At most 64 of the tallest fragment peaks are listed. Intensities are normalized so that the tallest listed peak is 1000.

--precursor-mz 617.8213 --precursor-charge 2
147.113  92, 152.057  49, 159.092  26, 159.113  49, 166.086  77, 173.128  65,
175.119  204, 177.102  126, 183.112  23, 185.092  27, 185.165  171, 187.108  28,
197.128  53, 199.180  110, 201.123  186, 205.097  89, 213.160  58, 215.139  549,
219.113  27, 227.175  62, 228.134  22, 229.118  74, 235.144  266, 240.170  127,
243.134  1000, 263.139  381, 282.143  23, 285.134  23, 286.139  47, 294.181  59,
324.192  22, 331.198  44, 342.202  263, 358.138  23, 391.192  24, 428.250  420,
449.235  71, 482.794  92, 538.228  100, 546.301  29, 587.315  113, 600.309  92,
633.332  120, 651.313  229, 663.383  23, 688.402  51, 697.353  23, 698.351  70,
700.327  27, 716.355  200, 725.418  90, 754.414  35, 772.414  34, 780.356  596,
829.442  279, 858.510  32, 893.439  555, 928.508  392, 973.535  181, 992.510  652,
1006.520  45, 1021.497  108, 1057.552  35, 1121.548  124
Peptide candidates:
#1 IEVIEIM[Oxidation]TDR (firm)
Mods: oxidation on M7
Elemental formula: C52H91N13O19S
Matched intensity: 63%
Backbone bonds with an ion: 8 of 9
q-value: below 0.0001
Precursor neutral mass: 1233.628 Da
Residues the ladder does not order: T8-D9
Assigned peaks: y1 at 175.119, internal VI-CO at 185.165, internal EV-CO at 201.123, internal VI at 213.160, a2 at 215.139, internal EV at 229.118, b2 at 243.134, b3-H2O at 324.192, b3 at 342.202, y3 at 391.192, y4 at 538.228, y5-CH4SO at 587.315, y5 at 651.313, y6-CH4SO at 716.355, y6 at 780.356, y7-CH4SO at 829.442, y7 at 893.439, y8-CH4SO at 928.508, y8 at 992.510, y9-CH4SO at 1057.552, y9 at 1121.548

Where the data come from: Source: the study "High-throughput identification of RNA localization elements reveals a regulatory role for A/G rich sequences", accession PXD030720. Material from Mus musculus was analysed. Conditions of this sample: material: RNA pull-down eluate from differentiated neuronal cell lysate; extract: desthiobiotinylated RNA affinity purification. Digestion protease: trypsin. The measurements were made on Q Exactive HF. Peaks come from MaxQuant's processed lists, in which most multiply charged fragments are given as 1+.